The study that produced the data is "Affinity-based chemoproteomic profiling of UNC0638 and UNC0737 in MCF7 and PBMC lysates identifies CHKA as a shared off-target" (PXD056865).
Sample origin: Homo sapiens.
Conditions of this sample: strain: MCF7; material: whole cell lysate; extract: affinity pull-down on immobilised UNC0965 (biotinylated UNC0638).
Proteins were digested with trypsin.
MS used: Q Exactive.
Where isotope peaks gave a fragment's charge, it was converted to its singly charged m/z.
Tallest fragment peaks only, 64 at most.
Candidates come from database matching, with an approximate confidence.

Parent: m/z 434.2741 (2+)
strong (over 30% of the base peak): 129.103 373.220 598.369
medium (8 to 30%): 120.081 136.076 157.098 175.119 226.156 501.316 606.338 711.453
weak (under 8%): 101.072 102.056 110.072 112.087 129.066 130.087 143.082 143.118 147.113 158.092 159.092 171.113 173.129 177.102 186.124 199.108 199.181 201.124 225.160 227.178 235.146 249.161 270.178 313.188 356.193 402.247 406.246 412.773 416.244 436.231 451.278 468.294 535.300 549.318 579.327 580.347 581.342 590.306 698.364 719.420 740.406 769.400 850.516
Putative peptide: (carb)-ILPKPTR (confidence 0.85) or something else (confidence 0.15)
Theoretical neutral mass: 866.5338 Da
Precursor mass error: -0.2 ppm
Matched intensity: 72%
From protein: Small ribosomal subunit protein eS7 (RPS7, P62081)
Order not shown by the fragments: P5-T6
Fragment ions:
- imm(R-NH3), 112.087
- a1, 129.103
- b1, 157.098
- y1-NH3, 158.092
- int. PT-CO, 171.113
- y1, 175.119
- int. PT, 199.108
- int. PK, 226.156
- b2, 270.178
- y3-NH3, 356.193
- y3, 373.220
- y4, 501.316
- y5-NH3, 581.342
- y5, 598.369
- y6, 711.453